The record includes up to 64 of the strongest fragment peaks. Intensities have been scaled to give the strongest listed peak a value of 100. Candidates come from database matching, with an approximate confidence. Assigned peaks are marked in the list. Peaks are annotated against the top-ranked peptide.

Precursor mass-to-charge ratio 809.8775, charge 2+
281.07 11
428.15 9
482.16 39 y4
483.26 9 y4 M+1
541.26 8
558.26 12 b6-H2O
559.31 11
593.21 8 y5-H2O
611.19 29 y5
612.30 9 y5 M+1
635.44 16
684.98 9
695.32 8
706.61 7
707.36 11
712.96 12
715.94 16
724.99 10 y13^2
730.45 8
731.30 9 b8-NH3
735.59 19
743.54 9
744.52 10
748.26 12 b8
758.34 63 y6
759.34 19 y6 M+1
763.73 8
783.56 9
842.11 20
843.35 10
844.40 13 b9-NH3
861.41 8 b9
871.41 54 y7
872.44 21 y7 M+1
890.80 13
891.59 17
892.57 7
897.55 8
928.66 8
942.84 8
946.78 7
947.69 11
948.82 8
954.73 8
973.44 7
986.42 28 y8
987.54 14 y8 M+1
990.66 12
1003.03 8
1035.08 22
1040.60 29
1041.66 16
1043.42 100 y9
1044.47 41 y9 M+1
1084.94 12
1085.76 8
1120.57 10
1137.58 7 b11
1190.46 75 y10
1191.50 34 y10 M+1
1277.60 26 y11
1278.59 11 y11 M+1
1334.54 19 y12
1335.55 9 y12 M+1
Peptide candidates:
1) LGNGSFGDIFEGYDK, probability 0.99
Mods: none
Share of listed intensity explained: 61%
Precursor neutral mass: 1617.740 Da
Order not fixed by the main ion series: L1-G2, G12-K15

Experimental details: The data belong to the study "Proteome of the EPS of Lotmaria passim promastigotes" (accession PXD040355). Sample conditions: organism: Lotmaria passim; material: extracellular polymeric substances with extracellular vesicles from promastigotes; time: late-log phase; extract: 100,000 x g ultracentrifugation pellet, in-gel trypsin digest. Proteolytic enzyme: trypsin. Spectra were recorded on LTQ Orbitrap Velos using CID fragmentation. Low-resolution MS/MS; allow 0.5 m/z on fragment masses.